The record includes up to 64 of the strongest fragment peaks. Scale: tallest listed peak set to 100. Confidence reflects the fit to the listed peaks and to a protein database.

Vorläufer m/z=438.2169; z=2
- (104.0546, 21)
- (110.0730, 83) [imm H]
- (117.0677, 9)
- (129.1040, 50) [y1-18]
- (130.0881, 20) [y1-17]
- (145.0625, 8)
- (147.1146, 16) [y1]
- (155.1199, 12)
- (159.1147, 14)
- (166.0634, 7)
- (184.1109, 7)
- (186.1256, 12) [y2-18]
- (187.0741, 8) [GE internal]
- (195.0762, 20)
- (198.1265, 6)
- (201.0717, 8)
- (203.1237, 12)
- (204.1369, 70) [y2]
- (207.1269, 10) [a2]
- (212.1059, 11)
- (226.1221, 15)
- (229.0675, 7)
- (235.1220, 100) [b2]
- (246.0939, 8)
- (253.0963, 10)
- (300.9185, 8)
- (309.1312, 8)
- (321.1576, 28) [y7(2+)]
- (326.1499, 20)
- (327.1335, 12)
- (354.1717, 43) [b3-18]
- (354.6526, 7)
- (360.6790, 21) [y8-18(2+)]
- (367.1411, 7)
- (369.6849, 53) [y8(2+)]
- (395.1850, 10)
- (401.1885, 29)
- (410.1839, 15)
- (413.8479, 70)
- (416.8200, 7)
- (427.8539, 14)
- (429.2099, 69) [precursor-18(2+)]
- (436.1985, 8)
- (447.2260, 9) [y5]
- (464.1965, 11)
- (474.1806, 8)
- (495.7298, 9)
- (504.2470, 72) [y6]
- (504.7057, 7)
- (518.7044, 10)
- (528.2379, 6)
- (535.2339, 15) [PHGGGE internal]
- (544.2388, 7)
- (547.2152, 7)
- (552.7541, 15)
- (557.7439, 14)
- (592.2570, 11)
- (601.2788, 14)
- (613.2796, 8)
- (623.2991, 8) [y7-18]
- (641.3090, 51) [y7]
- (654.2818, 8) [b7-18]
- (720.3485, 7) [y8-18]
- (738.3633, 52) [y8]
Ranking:
1) HPHGGGEGK (confidence 99%)
Precursor mass error: +16.8 ppm
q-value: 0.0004
Peptide ends: one end was not made by the enzyme
Stretches of unproven order: G5-E7

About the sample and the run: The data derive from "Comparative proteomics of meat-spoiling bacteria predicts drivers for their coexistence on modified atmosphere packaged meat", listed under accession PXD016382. Sample details: material: bacterial cells; medium: meat simulation medium; time: exponential growth phase. The sample was digested using trypsin. The peptide ions were fragmented by HCD; the mass spectrometer was Q Exactive HF-X.